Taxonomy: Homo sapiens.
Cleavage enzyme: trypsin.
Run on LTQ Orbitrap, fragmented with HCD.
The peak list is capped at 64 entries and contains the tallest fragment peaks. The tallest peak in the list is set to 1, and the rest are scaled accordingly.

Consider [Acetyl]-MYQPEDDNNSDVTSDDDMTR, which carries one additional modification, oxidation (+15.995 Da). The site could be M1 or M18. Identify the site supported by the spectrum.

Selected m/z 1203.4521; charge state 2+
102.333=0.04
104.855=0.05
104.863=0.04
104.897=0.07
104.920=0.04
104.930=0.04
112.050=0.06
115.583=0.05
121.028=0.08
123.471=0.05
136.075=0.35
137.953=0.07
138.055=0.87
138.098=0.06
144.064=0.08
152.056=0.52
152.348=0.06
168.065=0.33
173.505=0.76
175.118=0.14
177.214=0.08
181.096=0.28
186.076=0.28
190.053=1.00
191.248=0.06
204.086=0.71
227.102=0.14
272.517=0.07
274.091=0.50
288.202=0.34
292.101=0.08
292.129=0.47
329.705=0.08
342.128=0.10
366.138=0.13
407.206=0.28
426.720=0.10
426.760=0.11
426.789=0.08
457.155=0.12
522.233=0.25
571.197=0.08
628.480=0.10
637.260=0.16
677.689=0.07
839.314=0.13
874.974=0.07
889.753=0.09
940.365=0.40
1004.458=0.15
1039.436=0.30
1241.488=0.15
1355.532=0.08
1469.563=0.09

The site turns out to be M1: [Acetyl]-M[Oxidation]YQPEDDNNSDVTSDDDMTR. Supporting ion data: b1 at 190.053, y8 at 940.365 and y9 at 1039.436. Fit: M1, not M18.

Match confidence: 0.99
Annotation:
| m/z | ion |
|---|---|
| 175.118 | y1 |
| 407.206 | y3 |
| 522.233 | y4 |
| 637.260 | y5 |
| 839.314 | y7 |
| 940.365 | y8 |
| 1039.436 | y9 |
| 1241.488 | y11 |
| 1355.532 | y12 |
| 1469.563 | y13 |
| 190.053 | b1 |
| 342.128 | internal PED |
| 457.155 | internal PEDD |
| 571.197 | internal PEDDN |
| 136.075 | immonium Y |